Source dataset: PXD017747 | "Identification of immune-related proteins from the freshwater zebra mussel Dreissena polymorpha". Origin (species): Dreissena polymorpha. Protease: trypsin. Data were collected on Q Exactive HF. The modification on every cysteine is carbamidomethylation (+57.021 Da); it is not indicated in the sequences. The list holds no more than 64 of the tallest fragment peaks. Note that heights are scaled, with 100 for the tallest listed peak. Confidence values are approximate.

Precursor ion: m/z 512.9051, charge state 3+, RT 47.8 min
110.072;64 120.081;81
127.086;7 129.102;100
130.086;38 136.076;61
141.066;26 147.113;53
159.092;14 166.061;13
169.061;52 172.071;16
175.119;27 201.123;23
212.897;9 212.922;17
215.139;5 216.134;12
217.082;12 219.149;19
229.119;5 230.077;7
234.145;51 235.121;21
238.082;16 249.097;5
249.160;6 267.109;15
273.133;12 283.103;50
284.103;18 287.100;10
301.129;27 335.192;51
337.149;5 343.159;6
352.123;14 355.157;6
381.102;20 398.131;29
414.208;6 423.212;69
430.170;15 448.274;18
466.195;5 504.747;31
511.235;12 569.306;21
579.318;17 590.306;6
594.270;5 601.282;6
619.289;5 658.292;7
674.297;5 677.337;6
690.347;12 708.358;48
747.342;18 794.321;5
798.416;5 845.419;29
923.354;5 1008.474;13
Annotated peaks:
  129.10 y1-H2O
  423.21 y7^2
  110.07 imm(H)
  136.08 imm(Y)
  147.11 y1
  169.06 b2-H2O
  234.15 y2
  335.19 y3
  283.10 b3-H2O
  708.36 y6
  130.09 y1-NH3
  504.75 y8^2
  845.42 y7
  398.13 b4-H2O
  301.13 internal YH
  201.12 internal DL-CO
  448.27 y4
  579.32 y5
  172.07 internal GN
  430.17 internal YHE
  267.11 internal HE
  159.09 y3-H2O^2
  1008.47 y8
  216.13 y2-H2O
  511.24 internal HEMI
  273.13 internal YH-CO
  690.35 y6-H2O
  287.10 internal GND
  230.08 internal ND
  343.16 internal NDL
  414.21 y7-H2O^2
  215.14 internal IT
  249.10 internal HE-H2O
  229.12 internal DL
Assignment: EGNDLYHEMITSK [0.99]
Mods: none
Chemical formula: C65H101N17O24S
Calculated mass: 1535.6926 Da
Matched intensity: 70%
Cleavages seen: 8 of 12